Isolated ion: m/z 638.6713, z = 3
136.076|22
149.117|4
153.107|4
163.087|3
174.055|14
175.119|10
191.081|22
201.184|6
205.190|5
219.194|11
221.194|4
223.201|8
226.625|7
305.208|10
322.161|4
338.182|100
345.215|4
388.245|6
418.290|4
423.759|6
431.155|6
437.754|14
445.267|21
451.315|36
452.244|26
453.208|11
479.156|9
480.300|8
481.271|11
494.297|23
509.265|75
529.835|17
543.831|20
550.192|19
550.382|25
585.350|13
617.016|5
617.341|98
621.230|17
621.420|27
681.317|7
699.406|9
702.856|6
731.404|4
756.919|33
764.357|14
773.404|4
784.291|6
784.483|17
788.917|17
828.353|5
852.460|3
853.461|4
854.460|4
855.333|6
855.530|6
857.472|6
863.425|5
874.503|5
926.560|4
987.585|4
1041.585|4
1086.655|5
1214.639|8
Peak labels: 175.119: y1 +R; 338.182: y2 +Y; 453.208: y3 +D; 681.317: y5 +ID; 828.353: y6 +M[+15.9949]; 345.215: b3(2+) +[+304.2054]-LRD; 874.503: b5 +GQ; 437.754: b5(2+); 987.585: b6 +L; 494.297: b6(2+); 1086.655: b7 +V; 543.831: b7(2+); 731.404: b10(2+) +M[+15.9949]ID; 788.917: b11(2+) +D; 764.357: y6-CH4SO; 863.425: y7-CH4SO; 857.472: b5-NH3; 617.341: parent-CH4SO(3+); 136.076: immonium Y
First choice: [+304.2054]-LRDGQLVM[+15.9949]IDDYR
Estimated confidence: near certain, 99%
PTMs: an iTRAQ 8-plex tag on the N-terminus and oxidation on M8 | Error: -3.3 ppm | Bonds covered: 8 of 12 | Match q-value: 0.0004 | Protein: dolichyl-diphosphooligosaccharide--protein glycotransferase (PHATRDRAFT_55198, B7GE39) | Precursor neutral mass: 1912.992 Da | Residues the ladder does not order: L1-D3, G4-Q5, I9-D10

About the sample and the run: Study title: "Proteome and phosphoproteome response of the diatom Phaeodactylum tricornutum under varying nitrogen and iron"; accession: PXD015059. This one is from Phaeodactylum tricornutum. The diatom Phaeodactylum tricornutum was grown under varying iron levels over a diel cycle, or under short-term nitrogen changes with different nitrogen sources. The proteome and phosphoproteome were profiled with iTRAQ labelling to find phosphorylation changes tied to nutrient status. Experimental condition: material: cells. Peptides were produced with trypsin as the protease. Analysis was carried out on LTQ Orbitrap Velos.